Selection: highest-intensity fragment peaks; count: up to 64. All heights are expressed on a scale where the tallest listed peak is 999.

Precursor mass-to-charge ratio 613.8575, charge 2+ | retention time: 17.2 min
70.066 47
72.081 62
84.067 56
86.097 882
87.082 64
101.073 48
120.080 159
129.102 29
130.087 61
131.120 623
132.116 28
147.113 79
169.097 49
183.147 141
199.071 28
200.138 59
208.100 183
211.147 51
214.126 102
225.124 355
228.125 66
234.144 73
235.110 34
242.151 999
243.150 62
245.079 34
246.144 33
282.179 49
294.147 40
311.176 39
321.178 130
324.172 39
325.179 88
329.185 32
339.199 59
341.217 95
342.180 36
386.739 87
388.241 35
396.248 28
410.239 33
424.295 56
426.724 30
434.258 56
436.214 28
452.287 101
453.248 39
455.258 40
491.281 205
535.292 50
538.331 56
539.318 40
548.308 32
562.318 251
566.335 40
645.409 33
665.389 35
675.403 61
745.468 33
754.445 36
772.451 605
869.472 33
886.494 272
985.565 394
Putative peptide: LQVNPIAGISSK (99%)
Mods: none; Chemical formula: C54H95N15O17; Calculated monoisotopic mass: 1225.7030 Da; Precursor error: -2.1 ppm; Backbone bonds with an ion: 10 of 11; Species: Apis mellifera; Cleavage: one end was not made by the enzyme; Order not fixed by the main ion series: L1-Q2
Marked peaks:
70.066 47 imm P
72.081 62 imm V
84.067 56 none
86.097 882 imm L/I
87.082 64 none
101.073 48 imm Q
120.080 159 none
129.102 29 y1-H2O
130.087 61 y1-NH3
131.120 623 none
132.116 28 none
147.113 79 y1
169.097 49 none
183.147 141 int(PI-CO)
199.071 28 none
200.138 59 none
208.100 183 none
211.147 51 int(PI)
214.126 102 none
225.124 355 b2-NH3
228.125 66 none
234.144 73 y2
235.110 34 none
242.151 999 b2
243.150 62 b2 M+1
245.079 34 none
246.144 33 none
282.179 49 int(PIA)
294.147 40 none
311.176 39 none
321.178 130 y3
324.172 39 none
325.179 88 none
329.185 32 int(AGIS)
339.199 59 int(PIAG)
341.217 95 b3
342.180 36 int(QVN)
386.739 87 none
388.241 35 none
396.248 28 none
410.239 33 none
424.295 56 none
426.724 30 none
434.258 56 y4
436.214 28 none
452.287 101 int(PIAGI)
453.248 39 none
455.258 40 b4
491.281 205 y5
535.292 50 b5-NH3
538.331 56 none
539.318 40 int(PIAGIS)
548.308 32 y11-H2O²⁺
562.318 251 y6
566.335 40 none
645.409 33 none
665.389 35 b6
675.403 61 y7
745.468 33 none
754.445 36 y8-H2O
772.451 605 y8
869.472 33 y9-NH3
886.494 272 y9
985.565 394 y10

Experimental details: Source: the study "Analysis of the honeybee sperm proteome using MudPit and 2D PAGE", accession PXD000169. Sample source (organism): Apis mellifera. Experimental condition: material: sperm; time: adult male, 2-3 weeks after emergence; method: MudPIT, strong cation exchange then C18, Agilent QTOF. Cleaved with trypsin.